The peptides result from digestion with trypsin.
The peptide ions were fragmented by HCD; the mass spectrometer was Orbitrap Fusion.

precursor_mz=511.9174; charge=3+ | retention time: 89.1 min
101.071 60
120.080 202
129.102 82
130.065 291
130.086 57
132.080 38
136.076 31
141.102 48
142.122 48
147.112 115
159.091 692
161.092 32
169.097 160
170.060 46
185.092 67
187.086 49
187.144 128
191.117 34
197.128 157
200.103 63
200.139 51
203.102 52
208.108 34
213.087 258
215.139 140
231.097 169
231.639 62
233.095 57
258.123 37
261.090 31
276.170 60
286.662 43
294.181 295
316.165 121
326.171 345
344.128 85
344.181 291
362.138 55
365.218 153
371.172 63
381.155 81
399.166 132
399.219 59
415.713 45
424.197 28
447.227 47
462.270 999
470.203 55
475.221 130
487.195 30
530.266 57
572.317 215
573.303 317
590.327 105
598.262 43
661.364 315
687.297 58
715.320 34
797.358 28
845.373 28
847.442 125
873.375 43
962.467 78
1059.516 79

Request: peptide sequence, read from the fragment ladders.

Since the precursor at m/z 511.9174 has charge 3+, its neutral mass is 1532.730 Da.

y ions: C-terminus first, starting mass water plus a proton (19.018):
y1 147.112: +128.094 = K
y2 294.181: +147.069 = F
y3 365.218: +71.037 = A
y4 462.270: +97.052 = P
y5 590.327: +128.057 = Q
y6 661.364: +71.037 = A
y7 847.442: +186.078 = W
y8 962.467: +115.025 = D
y9 1059.516: +97.049 = P
Subtract the last y ion from the whole peptide (MH+): 474.22 = unidentified residues

b ions: N-terminus first, starting mass one proton (1.007):
b2 215.139: +214.132 = a gap (could be L/I + T, in either order)
b3 344.181: +129.042 = E
b4 475.221: +131.040 = M
b6 687.297: +212.076 = a gap (could be D + P, in either order)
b7 873.375: +186.078 = W

Result: {214.132}EMPDWAQPAFK, incomplete where a mass is shown.

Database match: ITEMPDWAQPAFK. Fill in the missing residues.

IT weighs 214.132, for the gap of 214.132.
Calculated mass 1532.733 Da; observed 1532.730 Da.

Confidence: firm, 99%
Ion assignments:
- 147.112: y1
- 294.181: y2
- 365.218: y3
- 462.270: y4
- 231.639: y4(2+)
- 590.327: y5
- 661.364: y6
- 847.442: y7
- 962.467: y8
- 1059.516: y9
- 530.266: y9(2+)
- 215.139: b2
- 344.181: b3
- 475.221: b4
- 687.297: b6
- 873.375: b7
- 129.102: y1-H2O
- 130.086: y1-NH3
- 276.170: y2-H2O
- 573.303: y5-NH3
- 415.713: y7-NH3(2+)
- 197.128: b2-H2O
- 326.171: b3-H2O
- 187.144: a2
- 447.227: a4
- 141.102: int PA-CO
- 169.097: int PA
- 185.092: int PD-CO
- 200.103: int AQ
- 203.102: int TE-CO
- 213.087: int PD
- 231.097: int TE
- 233.095: int EM-CO
- 258.123: int WA
- 261.090: int EM
- 316.165: int PAF
- 344.128: int MPD
- 362.138: int TEM
- 399.166: int PDW
- 470.203: int PDWA
- 598.262: int PDWAQ
- 101.071: imm Q
- 120.080: imm F
- 159.091: imm W